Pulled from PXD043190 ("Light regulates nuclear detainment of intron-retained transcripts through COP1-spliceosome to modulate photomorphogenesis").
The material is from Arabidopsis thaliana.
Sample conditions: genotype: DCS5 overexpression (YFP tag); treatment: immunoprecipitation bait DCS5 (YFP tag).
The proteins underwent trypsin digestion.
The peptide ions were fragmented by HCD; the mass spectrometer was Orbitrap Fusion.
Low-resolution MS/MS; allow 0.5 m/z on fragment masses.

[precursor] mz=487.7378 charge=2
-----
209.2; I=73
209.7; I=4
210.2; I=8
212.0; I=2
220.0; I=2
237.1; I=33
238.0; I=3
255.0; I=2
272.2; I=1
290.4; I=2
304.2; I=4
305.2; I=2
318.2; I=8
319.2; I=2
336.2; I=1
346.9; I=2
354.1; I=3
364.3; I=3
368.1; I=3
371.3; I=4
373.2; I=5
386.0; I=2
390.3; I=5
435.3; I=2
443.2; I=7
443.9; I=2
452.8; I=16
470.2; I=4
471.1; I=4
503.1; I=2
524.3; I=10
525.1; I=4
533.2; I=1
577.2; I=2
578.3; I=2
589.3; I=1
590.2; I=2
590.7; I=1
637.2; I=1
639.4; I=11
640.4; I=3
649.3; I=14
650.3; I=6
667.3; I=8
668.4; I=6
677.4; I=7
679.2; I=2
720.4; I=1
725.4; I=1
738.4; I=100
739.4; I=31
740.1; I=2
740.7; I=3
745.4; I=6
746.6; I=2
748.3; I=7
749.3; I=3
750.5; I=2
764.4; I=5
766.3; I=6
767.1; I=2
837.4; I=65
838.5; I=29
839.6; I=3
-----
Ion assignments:
368.1: y3
524.3: y4
639.4: y5
738.4: y6
837.4: y7
237.1: b2
318.2: b3-H2O
209.2: a2
525.1: y4 isotope
640.4: y5 isotope
739.4: y6 isotope
838.5: y7 isotope
Suggested sequence: HVVDRYDA
ID confidence: 99%
PTMs: none; Molecular formula: C42H63N13O14; Calculated monoisotopic mass: 973.4617 Da; Precursor error: -0.7 ppm; Share of listed intensity explained: 66%; Cleavage: one end was not made by the enzyme; Stretches of unproven order: Y6-A8